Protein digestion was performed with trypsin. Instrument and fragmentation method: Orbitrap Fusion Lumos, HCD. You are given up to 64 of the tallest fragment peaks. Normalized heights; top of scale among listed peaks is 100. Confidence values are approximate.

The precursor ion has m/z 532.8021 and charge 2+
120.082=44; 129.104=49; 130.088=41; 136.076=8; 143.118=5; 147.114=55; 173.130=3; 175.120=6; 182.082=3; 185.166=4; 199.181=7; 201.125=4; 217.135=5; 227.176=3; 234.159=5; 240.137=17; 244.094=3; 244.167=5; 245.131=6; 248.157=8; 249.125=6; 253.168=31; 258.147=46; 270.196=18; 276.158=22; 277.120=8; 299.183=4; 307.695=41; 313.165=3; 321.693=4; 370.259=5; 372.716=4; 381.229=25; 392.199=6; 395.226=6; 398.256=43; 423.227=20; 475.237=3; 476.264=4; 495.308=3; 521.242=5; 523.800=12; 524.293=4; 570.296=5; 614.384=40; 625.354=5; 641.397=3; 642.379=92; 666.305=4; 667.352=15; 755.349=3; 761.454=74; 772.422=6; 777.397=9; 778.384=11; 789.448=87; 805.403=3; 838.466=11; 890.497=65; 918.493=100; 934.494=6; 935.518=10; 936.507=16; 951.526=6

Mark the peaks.
120.08 imm F, 129.10 y1-18, 130.09 y1-17, 147.11 y1, 217.14 internal PF-28, 245.13 internal PF, 248.16 b4^2+, 249.13 internal FQ[+0.9840]-28, 253.17 b2-17, 258.15 y2-18, 270.20 b2, 276.16 y2, 277.12 internal FQ[+0.9840], 321.69 b5^2+, 370.26 a3, 381.23 b3-17, 392.20 internal PFF, 395.23 b6^2+, 398.26 b3, 423.23 y3, 476.26 y7^2+, 495.31 b4, 521.24 internal PFFQ[+0.9840], 523.80 precursor-18^2+, 524.29 precursor-17^2+, 570.30 y4, 614.38 a5, 625.35 b5-17, 642.38 b5, 667.35 y5, 761.45 a6, 772.42 b6-17, 778.38 y6-17, 789.45 b6, 890.50 a7, 918.49 b7, 934.49 y7-17

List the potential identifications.
  LRQPFFQ[+0.9840]K [0.99]

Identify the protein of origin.
Protein SET (SET, Q01105), residues 76 to 83; it is shared, with other genes numbering 1.

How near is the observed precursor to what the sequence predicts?
Referenced to the computed m/z of 532.7980, the error is +7.7 ppm.

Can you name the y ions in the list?
y1, y2, y3, y4, y5 and y7.

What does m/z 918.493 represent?
m/z 918.493 represents b7, namely the first 7 residues (LRQPFFQ), charge 1+.